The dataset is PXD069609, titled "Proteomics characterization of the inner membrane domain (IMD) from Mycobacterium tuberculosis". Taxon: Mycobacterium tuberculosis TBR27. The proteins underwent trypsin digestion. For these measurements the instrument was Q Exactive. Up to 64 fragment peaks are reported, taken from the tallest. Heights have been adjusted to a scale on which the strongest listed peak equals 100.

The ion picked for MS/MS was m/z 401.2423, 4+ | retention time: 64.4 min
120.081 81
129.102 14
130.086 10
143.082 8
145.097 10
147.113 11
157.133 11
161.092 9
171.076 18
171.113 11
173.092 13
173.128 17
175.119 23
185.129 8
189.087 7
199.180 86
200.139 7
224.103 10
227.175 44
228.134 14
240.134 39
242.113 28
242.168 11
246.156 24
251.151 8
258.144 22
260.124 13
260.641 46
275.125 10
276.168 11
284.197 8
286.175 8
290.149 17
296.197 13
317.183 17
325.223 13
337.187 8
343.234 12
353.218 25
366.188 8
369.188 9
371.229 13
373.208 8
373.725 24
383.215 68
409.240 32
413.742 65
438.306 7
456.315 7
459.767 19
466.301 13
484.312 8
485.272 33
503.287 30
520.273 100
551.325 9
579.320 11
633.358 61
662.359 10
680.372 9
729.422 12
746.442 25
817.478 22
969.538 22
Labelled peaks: 175.119 y1 +R | 246.156 y2 +A | 383.215 y3 +H | 520.273 y4 +H | 260.641 y4++ | 633.358 y5 +L | 317.183 y5++ | 746.442 y6 +L | 373.725 y6++ | 817.478 y7 +A | 409.240 y7++ | 459.767 y8++ +T | 503.287 y9++ +S | 227.175 b2 +LL | 484.312 b5 +LGS | 366.188 y3-NH3 | 729.422 y6-NH3 | 466.301 b5-H2O | 199.180 a2 | 456.315 a5 | 145.097 int. TA-CO | 157.133 int. AL-CO | 161.092 int. ST-CO | 171.076 int. ST-H2O | 171.113 int. LG | 173.092 int. TA | 185.129 int. AL | 189.087 int. ST | 240.134 int. LGS-H2O | 242.113 int. STA-H2O | 251.151 int. LH | 258.144 int. LGS | 260.124 int. STA | 275.125 int. HH | 284.197 int. LLG | 286.175 int. TAL | 371.229 int. LLGS | 373.208 int. ISTA
Proposed sequence: LLLGSISTALLHHAR
Confidence: confident, 99%
PTMs: none | Theoretical neutral mass: 1600.9413 Da | Matched intensity: 67% | Bonds covered: 11 of 14 | Organism: Mycobacterium tuberculosis | Residues whose order the peaks leave open: L3-S5